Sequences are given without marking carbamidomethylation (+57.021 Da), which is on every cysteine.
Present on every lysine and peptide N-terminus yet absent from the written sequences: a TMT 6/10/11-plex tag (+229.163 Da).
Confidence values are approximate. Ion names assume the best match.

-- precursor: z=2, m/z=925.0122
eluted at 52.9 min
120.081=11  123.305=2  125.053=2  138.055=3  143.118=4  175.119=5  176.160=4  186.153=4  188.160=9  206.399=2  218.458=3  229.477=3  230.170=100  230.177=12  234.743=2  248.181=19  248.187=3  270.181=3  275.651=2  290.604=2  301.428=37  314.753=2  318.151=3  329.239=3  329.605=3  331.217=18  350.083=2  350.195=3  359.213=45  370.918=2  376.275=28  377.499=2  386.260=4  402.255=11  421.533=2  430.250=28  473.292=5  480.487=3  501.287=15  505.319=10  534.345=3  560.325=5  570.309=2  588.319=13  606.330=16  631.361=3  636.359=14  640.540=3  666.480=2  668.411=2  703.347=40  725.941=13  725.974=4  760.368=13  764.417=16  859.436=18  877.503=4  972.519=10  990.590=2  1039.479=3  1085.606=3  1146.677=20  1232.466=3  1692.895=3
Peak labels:
tag ion	230.170
internal GVL	270.181
a1	331.217
b1	359.213
y1	376.275
a2	402.255
b2	430.250
a3	473.292
b3	501.287
y2	505.319
a4	560.325
b4-H2O	570.309
b4	588.319
y9²⁺	631.361
y3	636.359
b5	703.347
b6	760.368
y4	764.417
b7	859.436
y5	877.503
b8	972.519
y6	990.590
b9	1085.606
y8	1146.677
Match: EAASN(deam)GVLIQMEK
ID confidence: very strong, 99%
PTMs: deamidation on N5
Calculated mass: 1848.0068 Da
Precursor mass error: +1.6 ppm
Backbone bonds with an ion: 12 of 12
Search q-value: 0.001
Source protein: Cerebellin-1 (Cbln1, Q9R171)
Protein's organism: Mus musculus
Observed mass: 1848.010 Da

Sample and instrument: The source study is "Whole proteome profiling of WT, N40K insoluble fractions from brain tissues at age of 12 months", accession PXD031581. Organism(s): Mus musculus. Hippocampus extracted with RIPA; insoluble pellet in 8 M urea/2% SDS, in-gel digestion, TMT labeling, basic pH RP-HPLC into 80 fractions, 2.5 h C18 nanoLC gradient, Q Exactive HF data-dependent MS/MS. The sample: run type: fraction series; material: hippocampus; time: 12 months of age; extract: RIPA-insoluble fraction (8 M urea, 2% SDS); tmt mix: wild type and N40K transgenic; fraction: 36. Enzyme used for proteolysis: trypsin. Fragmentation: HCD; instrument: Q Exactive HF.